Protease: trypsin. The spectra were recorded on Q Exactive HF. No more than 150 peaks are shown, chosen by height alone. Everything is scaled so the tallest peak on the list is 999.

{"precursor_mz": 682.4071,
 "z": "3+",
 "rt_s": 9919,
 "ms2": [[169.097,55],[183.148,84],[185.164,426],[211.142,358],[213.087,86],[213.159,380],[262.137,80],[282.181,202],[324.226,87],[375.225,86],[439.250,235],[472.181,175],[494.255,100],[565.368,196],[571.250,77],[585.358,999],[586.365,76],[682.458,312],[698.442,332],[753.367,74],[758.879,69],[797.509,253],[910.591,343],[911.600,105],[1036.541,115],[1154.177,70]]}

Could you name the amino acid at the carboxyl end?
Lysine, K.

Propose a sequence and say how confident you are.
- LVAPLAPDMQVLVIPLLDK, 99%

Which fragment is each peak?
169.097 int. AP
183.148 int. PL-CO
185.164 a2+
211.142 int. PL
213.087 int. PD
213.159 b2+
262.137 y2+
282.181 int. APL
324.226 int. IPL
375.225 y3+
439.250 int. PLLD
472.181 int. PDMQ
494.255 int. PLAPD
565.368 b6+
571.250 int. PDMQV
585.358 y5+
586.365 y5+ M+1
698.442 y6+
797.509 y7+
910.591 y8+
911.600 y8+ M+1
1036.541 b10+

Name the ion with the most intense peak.
You are looking at y5+ at m/z 585.358, which corresponds to the last 5 residues (PLLDK), charge 1+.

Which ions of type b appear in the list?
b2, b6 and b10.